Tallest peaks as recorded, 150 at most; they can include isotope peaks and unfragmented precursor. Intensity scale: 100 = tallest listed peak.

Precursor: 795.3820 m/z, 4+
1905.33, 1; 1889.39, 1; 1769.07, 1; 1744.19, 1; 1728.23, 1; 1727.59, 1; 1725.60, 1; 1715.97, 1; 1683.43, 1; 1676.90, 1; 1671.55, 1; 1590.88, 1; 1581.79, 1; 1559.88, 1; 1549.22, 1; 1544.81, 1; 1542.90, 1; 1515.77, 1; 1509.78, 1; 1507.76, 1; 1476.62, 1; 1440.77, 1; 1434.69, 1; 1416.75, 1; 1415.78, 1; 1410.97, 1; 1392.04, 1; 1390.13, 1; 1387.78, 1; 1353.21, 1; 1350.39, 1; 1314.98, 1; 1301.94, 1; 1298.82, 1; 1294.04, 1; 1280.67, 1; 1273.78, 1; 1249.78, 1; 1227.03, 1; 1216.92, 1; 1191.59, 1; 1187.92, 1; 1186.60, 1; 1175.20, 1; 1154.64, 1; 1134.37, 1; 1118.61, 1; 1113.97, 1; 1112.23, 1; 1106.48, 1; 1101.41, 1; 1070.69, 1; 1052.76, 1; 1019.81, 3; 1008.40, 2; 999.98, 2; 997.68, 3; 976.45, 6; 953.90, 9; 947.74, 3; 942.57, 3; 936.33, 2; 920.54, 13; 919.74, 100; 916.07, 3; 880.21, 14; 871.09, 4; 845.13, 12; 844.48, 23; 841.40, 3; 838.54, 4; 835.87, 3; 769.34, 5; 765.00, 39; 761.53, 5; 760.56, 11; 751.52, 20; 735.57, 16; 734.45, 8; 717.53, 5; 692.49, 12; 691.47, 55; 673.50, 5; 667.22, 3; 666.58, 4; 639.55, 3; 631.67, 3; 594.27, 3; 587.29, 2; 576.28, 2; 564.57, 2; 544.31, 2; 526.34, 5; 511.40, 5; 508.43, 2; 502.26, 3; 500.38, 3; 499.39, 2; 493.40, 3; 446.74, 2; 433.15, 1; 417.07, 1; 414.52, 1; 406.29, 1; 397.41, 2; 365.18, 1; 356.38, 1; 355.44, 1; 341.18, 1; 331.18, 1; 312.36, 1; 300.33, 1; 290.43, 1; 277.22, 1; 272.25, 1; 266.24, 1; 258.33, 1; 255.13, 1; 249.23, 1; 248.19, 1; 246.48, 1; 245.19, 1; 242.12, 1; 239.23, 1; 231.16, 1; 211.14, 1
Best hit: TEQGGAHFSVSSLAEGSVTSVGSVNPAE(+57.02)NFR
Match confidence: 25%
Other contenders: none in contention
Observed mass: 3177.499 Da
Ions assigned:
502.26: y8^2
526.34: b6-H2O
544.31: b6
667.22: y12^2
751.52: b15^2

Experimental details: The sample was taken from Homo sapiens. Conditions of this sample: strain: MDA-MB-231; material: cells; extract: avidin pulldown of biotinylated proteins. Protein digestion was performed with trypsin. Instrument of acquisition: LTQ Orbitrap Velos. Expect fragment mass errors of up to 0.5 m/z.